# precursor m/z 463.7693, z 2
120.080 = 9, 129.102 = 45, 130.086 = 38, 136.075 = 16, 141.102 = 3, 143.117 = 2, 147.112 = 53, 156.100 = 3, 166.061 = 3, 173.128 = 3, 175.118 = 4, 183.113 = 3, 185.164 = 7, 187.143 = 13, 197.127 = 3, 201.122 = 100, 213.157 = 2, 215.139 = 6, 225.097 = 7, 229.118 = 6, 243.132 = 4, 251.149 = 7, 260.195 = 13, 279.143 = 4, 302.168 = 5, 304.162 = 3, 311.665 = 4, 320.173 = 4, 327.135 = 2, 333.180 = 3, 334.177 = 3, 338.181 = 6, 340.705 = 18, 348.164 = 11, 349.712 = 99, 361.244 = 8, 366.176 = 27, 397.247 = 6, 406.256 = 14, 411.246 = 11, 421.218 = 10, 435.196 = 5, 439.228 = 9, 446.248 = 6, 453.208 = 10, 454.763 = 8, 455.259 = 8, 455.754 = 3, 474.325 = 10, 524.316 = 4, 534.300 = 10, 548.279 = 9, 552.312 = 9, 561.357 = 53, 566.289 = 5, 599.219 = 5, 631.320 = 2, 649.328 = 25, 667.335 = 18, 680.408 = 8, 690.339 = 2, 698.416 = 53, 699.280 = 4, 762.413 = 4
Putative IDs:
1) DIHSLTLK	99%
Modifications: none
Elemental formula: C41H71N11O13
Theoretical neutral mass: 925.5233 Da
Precursor error: +0.8 ppm
Explained intensity: 83%
Bonds covered: 7 of 7
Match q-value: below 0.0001
Organism: Caenorhabditis elegans
Neutral mass: 925.524 Da
Ions assigned: 201.12 = a(2), 349.71 = y(6)(2+), 147.11 = y(1), 561.36 = y(5), 698.42 = y(6), 129.10 = y(1)-H2O, 130.09 = y(1)-NH3, 366.18 = b(3), 649.33 = b(6)-H2O, 667.34 = b(6), 340.71 = y(6)-H2O(2+), 406.26 = y(7)(2+), 260.20 = y(2), 187.14 = int(LT-CO), 348.16 = b(3)-H2O, 453.21 = b(4), 474.33 = y(4), 548.28 = b(5)-H2O, 439.23 = int(HSLT), 455.26 = parent-NH3(2+), 680.41 = y(6)-H2O, 361.24 = y(3), 454.76 = parent-H2O(2+), 225.10 = int(HS), 251.15 = int(IH), 397.25 = y(7)-H2O(2+), 338.18 = a(3), 229.12 = b(2), 215.14 = int(LT), 566.29 = b(5), 435.20 = b(4)-H2O, 302.17 = int(SLT), 762.41 = b(7)-H2O, 197.13 = int(LT-H2O), 334.18 = b(6)(2+)

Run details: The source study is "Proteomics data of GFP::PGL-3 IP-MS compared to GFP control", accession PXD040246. The sample material stems from Caenorhabditis elegans. Conditions of this sample: material: embryos; treatment: heat stress (26 °C); extract: GFP-Trap immunoprecipitation. Protein cleavage by trypsin. Mass spectrometer Orbitrap Exploris 480, fragmentation HCD.